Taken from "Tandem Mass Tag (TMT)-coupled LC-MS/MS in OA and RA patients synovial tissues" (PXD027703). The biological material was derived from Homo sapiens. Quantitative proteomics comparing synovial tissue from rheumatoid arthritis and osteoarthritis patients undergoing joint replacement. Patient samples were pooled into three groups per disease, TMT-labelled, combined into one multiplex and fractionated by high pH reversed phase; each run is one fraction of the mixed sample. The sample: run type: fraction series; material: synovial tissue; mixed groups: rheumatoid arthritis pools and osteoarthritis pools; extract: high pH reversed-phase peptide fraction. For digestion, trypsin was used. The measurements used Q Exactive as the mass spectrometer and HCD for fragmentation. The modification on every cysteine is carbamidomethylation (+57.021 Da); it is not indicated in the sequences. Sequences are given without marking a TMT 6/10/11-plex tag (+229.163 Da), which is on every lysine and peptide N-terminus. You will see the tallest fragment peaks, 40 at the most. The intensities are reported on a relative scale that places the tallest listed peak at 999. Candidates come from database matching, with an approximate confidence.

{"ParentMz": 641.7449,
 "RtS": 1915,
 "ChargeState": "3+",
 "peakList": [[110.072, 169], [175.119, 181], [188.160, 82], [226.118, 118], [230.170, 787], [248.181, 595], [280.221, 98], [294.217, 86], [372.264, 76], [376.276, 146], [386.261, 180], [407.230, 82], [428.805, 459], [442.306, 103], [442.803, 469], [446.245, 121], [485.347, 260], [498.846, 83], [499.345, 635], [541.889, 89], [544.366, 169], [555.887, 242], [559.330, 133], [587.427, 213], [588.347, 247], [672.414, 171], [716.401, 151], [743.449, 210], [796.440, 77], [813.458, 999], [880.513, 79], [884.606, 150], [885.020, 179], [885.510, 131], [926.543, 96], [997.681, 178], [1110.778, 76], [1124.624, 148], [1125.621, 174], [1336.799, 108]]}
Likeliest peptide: KPSLLIPQGSVVAR
Match probability: 0.99
Elemental formula: C82[13C]8H157N21[15N]2O22; Monoisotopic mass: 1922.2083 Da; Protein: Leukocyte immunoglobulin-like receptor subfamily B member 5 (LILRB5, O75023); Taxon: Homo sapiens; Observed mass: 1922.213 Da
Fragment matches: 813.458 (y8); 230.170 (intact tag); 499.345 (b5^2); 442.803 (b4^2); 588.347 (y6); 555.887 (b6^2); 587.427 (b1); 175.119 (y1); 386.261 (b3^2); 997.681 (b5); 716.401 (y7); 884.606 (b4); 226.118 (internal PQ); 1336.799 (y13); 926.543 (y9); 294.217 (b1^2); 407.230 (y8^2)